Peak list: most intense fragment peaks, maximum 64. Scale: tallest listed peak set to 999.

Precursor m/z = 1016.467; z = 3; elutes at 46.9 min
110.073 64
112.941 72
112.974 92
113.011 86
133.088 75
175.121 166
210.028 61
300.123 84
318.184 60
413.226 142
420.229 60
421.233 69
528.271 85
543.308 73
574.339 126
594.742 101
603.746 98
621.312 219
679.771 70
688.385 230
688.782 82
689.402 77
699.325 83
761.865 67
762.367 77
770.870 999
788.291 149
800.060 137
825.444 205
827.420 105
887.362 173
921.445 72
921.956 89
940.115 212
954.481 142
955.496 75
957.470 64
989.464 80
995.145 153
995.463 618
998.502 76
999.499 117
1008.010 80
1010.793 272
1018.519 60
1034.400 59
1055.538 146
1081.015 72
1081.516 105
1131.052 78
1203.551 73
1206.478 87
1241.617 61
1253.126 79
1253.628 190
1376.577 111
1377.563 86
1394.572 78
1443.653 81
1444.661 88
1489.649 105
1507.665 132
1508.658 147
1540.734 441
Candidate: DDGSFEHVM(ox)TASTIPSDWTEHNGSAALR
Confidence in the match: 99%
Alternatives: none
Elemental formula: C128H191N37O48S
Calculated mass: 3046.3363 Da
Explained intensity: 64%
Source protein: Lactonase family protein (KII88_00795, A0AB35FXC4)
Species: Leuconostoc gelidum
Observed mass: 3046.379 Da
Residues whose order the peaks leave open: D1-H7, T10-A11, S12-T13, P15-D17, G23-L27
Annotation:
110.07 imm. H
175.12 y1
300.12 int PSD
413.23 y8^2
528.27 y10^2
574.34 y6
594.74 b11-H2O^2
603.75 b11^2
621.31 y11^2
688.39 y7
688.78 b13-H2O^2
761.87 y14-H2O^2
762.37 y14-NH3^2
770.87 y14^2
788.29 b7
825.44 y8
827.42 y15^2
887.36 b8
921.45 y17^2
954.48 y9
998.50 y19-H2O^2
1010.79 parent-NH3^3
1034.40 b9
1055.54 y10
1081.02 y20^2
1081.52 y20^2 13C
1206.48 b11
1241.62 y11
1376.58 b13-H2O
1394.57 b13
1443.65 b14-CH4SO
1444.66 b14-CH4SO 13C
1489.65 b14-H2O
1507.67 b14
1508.66 b14 13C
1540.73 y14

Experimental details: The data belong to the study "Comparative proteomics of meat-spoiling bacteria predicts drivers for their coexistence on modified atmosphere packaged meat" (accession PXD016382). Sample details: material: bacterial cells; medium: meat simulation medium; time: exponential growth phase. Peptides were generated by digestion with trypsin. Fragmentation by HCD; spectra measured on Q Exactive HF-X.